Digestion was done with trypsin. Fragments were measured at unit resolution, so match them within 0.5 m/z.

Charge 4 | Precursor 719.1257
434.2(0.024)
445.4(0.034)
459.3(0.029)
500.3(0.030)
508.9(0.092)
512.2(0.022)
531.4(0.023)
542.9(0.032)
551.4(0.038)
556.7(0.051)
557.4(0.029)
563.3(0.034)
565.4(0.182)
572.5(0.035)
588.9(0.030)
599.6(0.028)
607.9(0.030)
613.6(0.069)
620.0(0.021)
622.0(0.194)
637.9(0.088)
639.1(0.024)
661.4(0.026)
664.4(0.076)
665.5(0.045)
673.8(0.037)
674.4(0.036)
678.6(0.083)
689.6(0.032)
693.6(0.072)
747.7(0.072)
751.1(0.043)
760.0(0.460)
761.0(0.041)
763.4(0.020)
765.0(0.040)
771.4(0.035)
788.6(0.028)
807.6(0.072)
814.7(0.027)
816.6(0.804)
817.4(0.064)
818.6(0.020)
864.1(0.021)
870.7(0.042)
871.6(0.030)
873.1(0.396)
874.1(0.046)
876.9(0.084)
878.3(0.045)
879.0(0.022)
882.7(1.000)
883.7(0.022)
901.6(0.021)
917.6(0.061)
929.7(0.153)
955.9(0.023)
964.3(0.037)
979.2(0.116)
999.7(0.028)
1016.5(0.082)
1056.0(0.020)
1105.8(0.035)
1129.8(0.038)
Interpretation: NNPEVHLIVLLIDERPEEVTEMQR
Confidence in the match: secure, 99%
Modified residues: none | Calculated monoisotopic mass: 2872.4753 Da | Explained intensity: 71% | Bond coverage: 11 of 23 | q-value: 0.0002
Fragment assignments: 434.2 = y3; 563.3 = y4; 664.4 = y5; 763.4 = y6; 637.9 = y10²⁺; 760.0 = y12²⁺; 816.6 = y13²⁺; 873.1 = y14²⁺; 929.7 = y15²⁺; 979.2 = y16²⁺; 882.7 = y22³⁺; 917.6 = b8; 1016.5 = b9; 508.9 = b9²⁺; 1129.8 = b10; 565.4 = b10²⁺; 622.0 = b11²⁺; 678.6 = b12²⁺; 876.9 = y22-H2O³⁺ or y22-NH3³⁺